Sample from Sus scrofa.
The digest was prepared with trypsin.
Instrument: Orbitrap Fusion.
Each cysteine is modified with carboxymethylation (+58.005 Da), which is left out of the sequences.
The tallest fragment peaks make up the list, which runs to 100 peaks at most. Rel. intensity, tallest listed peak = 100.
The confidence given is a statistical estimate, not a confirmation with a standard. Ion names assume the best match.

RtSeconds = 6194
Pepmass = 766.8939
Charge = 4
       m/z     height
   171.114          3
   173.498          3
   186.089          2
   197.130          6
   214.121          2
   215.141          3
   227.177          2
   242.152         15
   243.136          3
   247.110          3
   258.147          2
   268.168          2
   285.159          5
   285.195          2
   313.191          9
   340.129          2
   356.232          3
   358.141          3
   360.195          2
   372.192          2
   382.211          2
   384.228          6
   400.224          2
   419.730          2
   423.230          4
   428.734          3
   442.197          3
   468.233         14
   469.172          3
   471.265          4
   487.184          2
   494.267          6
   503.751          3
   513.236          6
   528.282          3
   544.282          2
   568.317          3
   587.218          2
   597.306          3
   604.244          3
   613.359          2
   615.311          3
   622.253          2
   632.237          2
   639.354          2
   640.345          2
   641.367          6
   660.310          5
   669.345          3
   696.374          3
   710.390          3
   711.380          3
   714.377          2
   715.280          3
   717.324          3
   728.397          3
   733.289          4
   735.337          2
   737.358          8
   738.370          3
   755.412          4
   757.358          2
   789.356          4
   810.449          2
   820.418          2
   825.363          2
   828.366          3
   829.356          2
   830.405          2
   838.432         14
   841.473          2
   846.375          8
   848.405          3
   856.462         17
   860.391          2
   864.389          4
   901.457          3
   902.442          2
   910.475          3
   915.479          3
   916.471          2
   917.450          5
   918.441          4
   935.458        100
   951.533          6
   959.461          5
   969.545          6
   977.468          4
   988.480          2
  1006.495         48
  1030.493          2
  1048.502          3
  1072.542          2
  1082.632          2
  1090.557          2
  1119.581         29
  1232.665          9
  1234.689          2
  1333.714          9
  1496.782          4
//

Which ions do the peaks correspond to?
m/z 423.230: y3+ +FEK
m/z 494.267: y4+ +A
m/z 737.358: y6+ +NE
m/z 935.458: y8+ +PT
m/z 468.233: y8++
m/z 1006.495: y9+ +A
m/z 503.751: y9++
m/z 1119.581: y10+ +L
m/z 1232.665: y11+ +L
m/z 1333.714: y12+ +T
m/z 1496.782: y13+ +Y
m/z 242.152: b3+ +AAV
m/z 313.191: b4+ +A
m/z 384.228: b5+ +A
m/z 471.265: b6+ +S
m/z 528.282: b7+ +G
m/z 641.367: b8+ +L
m/z 755.412: b9+ +N
m/z 856.462: b10+ +T
m/z 969.545: b11+ +L
m/z 1082.632: b12+ +L
m/z 258.147: y2-H2O+
m/z 917.450: y8-H2O+
m/z 988.480: y9-H2O+
m/z 951.533: b11-H2O+
m/z 285.195: a4+
m/z 356.232: a5+
m/z 171.114: internal AV
m/z 186.089: internal GQ
m/z 197.130: internal TL-H2O
m/z 215.141: internal TL
m/z 227.177: internal LL
m/z 243.136: internal LE
m/z 285.159: internal GLN
m/z 358.141: internal GDGQ
m/z 372.192: internal SGLN
m/z 442.197: internal PTNE
m/z 513.236: internal PTNEA
m/z 660.310: internal PTNEAF

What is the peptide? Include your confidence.
AAVAASGLNTLLEGDGQYTLLAPTNEAFEK [confident]